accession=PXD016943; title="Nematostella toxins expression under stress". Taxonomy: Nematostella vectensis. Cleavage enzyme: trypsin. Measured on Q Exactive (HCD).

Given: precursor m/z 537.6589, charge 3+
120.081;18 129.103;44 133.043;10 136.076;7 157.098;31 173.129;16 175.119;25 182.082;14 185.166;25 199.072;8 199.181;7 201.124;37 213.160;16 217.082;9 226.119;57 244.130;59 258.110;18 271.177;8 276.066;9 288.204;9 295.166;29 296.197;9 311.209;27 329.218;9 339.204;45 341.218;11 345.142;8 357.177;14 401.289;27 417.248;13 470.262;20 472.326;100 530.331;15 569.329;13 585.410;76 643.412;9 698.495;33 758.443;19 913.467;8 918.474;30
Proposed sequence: IVQEVSEQLIALLR
Match confidence: secure
Theoretical neutral mass: 1609.9403 Da
Precursor mass error: +9.0 ppm
Backbone bonds with an ion: 10 of 13
Taxon: Nematostella vectensis
Measured neutral mass: 1609.955 Da
Order not fixed by the main ion series: I1-V2, S6-Q8
Assignments:
| m/z | ion |
|---|---|
| 175.119 | y(1) |
| 185.166 | a(2) |
| 213.160 | b(2) |
| 271.177 | y(2)-NH3 |
| 288.204 | y(2) |
| 341.218 | b(3) |
| 345.142 | int. SEQ |
| 357.177 | int. VQE |
| 401.289 | y(3) |
| 470.262 | b(4) |
| 472.326 | y(4) |
| 569.329 | b(5) |
| 585.410 | y(5) |
| 698.495 | y(6) |
| 913.467 | b(8) |